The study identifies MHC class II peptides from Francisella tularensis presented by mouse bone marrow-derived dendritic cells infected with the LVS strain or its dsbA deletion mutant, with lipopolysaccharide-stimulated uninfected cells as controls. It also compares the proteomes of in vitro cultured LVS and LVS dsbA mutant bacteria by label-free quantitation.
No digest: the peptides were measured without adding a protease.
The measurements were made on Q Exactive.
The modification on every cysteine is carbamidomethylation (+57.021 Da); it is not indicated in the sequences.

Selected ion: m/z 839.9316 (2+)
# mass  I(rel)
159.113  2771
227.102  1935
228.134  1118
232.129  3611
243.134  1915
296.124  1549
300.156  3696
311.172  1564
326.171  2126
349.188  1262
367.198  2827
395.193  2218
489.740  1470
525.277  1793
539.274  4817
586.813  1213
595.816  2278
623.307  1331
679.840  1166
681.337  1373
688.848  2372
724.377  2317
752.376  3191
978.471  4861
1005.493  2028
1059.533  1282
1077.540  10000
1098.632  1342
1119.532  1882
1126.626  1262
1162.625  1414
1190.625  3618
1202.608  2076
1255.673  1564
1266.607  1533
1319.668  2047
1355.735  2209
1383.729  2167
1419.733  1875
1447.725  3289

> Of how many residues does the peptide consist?
15 residues.

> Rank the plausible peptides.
{"TIRYM[Oxidation]APEVLEGAVN": "99%"}

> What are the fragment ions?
{"int(PE)": 227.102, "int(GAV)": 228.134, "y(2)": 232.129, "int(LE)": 243.134, "int(LEG)": 300.156, "int(PEV)": 326.171, "b(8)++": 489.740, "b(9)++": 539.274, "b(10)-H2O++": 586.813, "b(10)++": 595.816, "b(12)-H2O++": 679.840, "b(5)": 681.337, "b(12)++": 688.848, "a(6)": 724.377, "b(6)": 752.376, "b(8)": 978.471, "b(9)-H2O": 1059.533, "b(9)": 1077.540, "b(10)-CH4SO": 1126.626, "a(10)": 1162.625, "b(10)": 1190.625, "b(11)-CH4SO": 1255.673, "b(11)": 1319.668, "b(13)-CH4SO": 1383.729, "a(13)": 1419.733, "b(13)": 1447.725}

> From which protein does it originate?
Bone morphogenetic protein receptor type-2 (Bmpr2, O35607, Mus musculus), residues 379 to 393.

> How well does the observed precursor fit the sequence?
Computed m/z 839.9271, giving +5.4 ppm error.

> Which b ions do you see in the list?
b5, b6, b8, b9, b10, b11, b12 and b13.